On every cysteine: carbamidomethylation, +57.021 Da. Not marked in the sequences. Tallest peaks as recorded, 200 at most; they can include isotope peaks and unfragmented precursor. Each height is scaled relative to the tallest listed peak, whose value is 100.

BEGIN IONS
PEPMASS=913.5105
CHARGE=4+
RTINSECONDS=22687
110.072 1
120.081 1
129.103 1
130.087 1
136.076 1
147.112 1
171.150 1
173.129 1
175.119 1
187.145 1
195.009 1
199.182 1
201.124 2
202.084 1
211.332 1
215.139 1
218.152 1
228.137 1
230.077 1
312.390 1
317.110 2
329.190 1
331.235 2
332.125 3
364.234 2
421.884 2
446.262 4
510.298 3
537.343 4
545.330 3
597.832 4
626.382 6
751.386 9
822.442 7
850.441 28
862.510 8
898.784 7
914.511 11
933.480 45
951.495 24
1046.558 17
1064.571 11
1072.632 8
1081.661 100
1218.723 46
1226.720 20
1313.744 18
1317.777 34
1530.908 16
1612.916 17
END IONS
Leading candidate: LIHSENGVTISNDGATVVSLLNVVHPAAALLVDIAK
Confidence: 90%
Modified residues: none
Elemental formula: C162H272N44O51
Mass error: +2.3 ppm
Matched intensity: 75%
Source protein: T-complex protein 1 subunit eta (BN1205_054440, A0A125YFZ4)
Location: 51-86
Peak labels: Imm-H 110.072, y1-H2O 129.103, y1-NH3 130.087, y1 147.112, int TI-CO 187.145, a2 199.182, y2-NH3 201.124, int SN 202.084, int TI 215.139, y2 218.152, int LN 228.137, int ND 230.077, int SND 317.110, y3 331.235, b3 364.234, y4 446.262, int PAAALL 537.343, y5 545.330, b7 751.386, b8 850.441, b9-H2O 933.480, b9 951.495, b10-H2O 1046.558, b10 1064.571, y11 1081.661, y12 1218.723, y13 1317.777, y15 1530.908

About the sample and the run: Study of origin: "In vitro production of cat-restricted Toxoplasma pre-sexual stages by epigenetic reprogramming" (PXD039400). Species listed for the study: Homo sapiens and Toxoplasma gondii RH. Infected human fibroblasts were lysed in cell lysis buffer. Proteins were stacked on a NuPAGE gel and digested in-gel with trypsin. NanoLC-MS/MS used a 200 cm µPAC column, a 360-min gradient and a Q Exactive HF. The sample: strain: RH AP2XII-1 mAID / AP2XI-2 mAID; material: infected human foreskin fibroblast cells; genotype: AP2XII-1 and AP2XI-2 conditional double knockdown (auxin-inducible degron); treatment: indole-3-acetic acid (AP2 depletion); time: 48 h; medium: DMEM with 10% fetal bovine serum. For digestion, trypsin was used. These spectra were measured on Q Exactive HF.